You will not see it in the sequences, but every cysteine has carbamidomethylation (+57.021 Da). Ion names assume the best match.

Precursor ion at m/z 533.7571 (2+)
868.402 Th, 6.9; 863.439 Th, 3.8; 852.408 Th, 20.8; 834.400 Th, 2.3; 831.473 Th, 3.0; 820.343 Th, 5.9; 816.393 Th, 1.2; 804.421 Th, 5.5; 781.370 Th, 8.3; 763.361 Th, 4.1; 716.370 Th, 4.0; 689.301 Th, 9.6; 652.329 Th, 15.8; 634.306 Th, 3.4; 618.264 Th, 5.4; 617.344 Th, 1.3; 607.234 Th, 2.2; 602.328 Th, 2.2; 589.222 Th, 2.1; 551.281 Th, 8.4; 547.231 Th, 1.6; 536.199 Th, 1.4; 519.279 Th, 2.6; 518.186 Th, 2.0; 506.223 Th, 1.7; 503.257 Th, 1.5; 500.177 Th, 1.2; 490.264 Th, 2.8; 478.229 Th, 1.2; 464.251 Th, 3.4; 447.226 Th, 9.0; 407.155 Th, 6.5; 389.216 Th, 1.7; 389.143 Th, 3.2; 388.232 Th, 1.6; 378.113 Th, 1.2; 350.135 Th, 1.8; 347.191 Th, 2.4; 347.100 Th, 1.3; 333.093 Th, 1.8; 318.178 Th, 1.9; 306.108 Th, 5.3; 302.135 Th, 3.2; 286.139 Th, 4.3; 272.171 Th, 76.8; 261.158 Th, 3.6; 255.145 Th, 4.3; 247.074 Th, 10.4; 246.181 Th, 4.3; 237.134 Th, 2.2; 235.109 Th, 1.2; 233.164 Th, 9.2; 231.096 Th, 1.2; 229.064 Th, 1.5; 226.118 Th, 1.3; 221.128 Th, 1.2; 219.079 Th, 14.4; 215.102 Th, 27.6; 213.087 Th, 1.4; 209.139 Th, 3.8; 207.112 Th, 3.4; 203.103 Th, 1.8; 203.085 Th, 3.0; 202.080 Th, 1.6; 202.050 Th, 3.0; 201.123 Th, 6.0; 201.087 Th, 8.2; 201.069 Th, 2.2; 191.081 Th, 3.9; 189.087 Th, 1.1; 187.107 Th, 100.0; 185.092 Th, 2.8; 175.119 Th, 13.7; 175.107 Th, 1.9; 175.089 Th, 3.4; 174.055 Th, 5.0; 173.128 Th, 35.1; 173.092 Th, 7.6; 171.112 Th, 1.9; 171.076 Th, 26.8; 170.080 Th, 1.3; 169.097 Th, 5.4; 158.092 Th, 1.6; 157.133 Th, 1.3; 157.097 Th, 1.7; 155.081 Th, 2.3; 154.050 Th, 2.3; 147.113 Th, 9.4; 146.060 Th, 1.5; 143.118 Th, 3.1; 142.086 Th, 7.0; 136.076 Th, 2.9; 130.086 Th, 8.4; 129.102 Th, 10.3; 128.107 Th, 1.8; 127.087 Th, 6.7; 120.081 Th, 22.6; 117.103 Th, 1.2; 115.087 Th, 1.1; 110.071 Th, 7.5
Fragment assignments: 129.102 -> y1-H2O; 130.086 -> y1-NH3; 147.113 -> y1; 187.107 -> a2; 215.102 -> b2; 246.181 -> y2; 286.139 -> b3; 302.135 -> AET internal; 389.143 -> TSW(+31.99)-H2O internal; 407.155 -> TSW(+31.99) internal; 447.226 -> y3-NH3; 464.251 -> y3; 506.223 -> TSW(+31.99)V internal; 536.199 -> ETSW(+31.99) internal; 551.281 -> y4; 652.329 -> y5; 763.361 -> y6-H2O; 781.370 -> y6; 834.400 -> y7-H2O; 852.408 -> y7
What it could be:
1) DVAETSW(+31.99)VK 90%
Bond coverage: 7 of 8; Measured neutral mass: 1065.500 Da; Residues the ladder does not order: D1-V2

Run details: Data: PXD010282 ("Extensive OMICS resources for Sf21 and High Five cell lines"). Species listed for the study: Spodoptera frugiperda and Trichoplusia ni. Experimental condition: strain: Sf21; material: cells; extract: tryptic peptides, high pH reversed-phase prefractionated; method: MaxQuant Andromeda peak list, HCD FTMS. Peptides were generated by digestion with trypsin. Note that fragments of known charge are reported as if singly charged.